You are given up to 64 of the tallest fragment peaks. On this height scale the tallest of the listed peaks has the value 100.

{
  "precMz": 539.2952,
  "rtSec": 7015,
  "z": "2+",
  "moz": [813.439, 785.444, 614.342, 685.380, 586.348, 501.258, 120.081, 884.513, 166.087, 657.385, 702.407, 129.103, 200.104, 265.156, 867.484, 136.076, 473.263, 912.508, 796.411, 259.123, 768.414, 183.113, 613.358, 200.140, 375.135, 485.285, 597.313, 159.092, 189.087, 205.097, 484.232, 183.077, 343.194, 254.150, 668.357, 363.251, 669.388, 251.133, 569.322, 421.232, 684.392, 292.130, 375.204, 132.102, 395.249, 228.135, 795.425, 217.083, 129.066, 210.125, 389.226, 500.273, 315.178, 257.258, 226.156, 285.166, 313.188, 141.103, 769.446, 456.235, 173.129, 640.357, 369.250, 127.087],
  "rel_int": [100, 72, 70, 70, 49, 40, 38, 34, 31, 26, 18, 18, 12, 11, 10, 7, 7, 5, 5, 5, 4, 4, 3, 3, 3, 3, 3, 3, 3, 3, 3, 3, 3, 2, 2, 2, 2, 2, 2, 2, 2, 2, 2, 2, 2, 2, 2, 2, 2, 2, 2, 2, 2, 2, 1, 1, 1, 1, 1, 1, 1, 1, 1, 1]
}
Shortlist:
1. RASWIAQVF 0.99
Chemical formula: C51H76N14O12
Backbone bonds with an ion: 6 of 8
Measured neutral mass: 1076.576 Da
Order not shown by the fragments: R1-S3
Fragment assignments:
166.087 → y1
265.156 → y2
315.178 → b3
501.258 → b4
251.133 → b4^2+
614.342 → b5
685.380 → b6
343.194 → b6^2+
813.439 → b7
912.508 → b8
375.204 → y3-18
484.232 → b4-17
597.313 → b5-17
668.357 → b6-17
795.425 → b7-18
796.411 → b7-17
473.263 → a4
586.348 → a5
657.385 → a6
785.444 → a7
884.513 → a8
200.104 → AQ internal
200.140 → QV-28 internal
228.135 → QV internal
313.188 → IAQ internal
120.081 → imm F
159.092 → imm W

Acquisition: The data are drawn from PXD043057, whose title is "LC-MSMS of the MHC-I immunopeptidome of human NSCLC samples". The sample was taken from Homo sapiens. The samples were not digested with a protease. Acquired on orbitrap.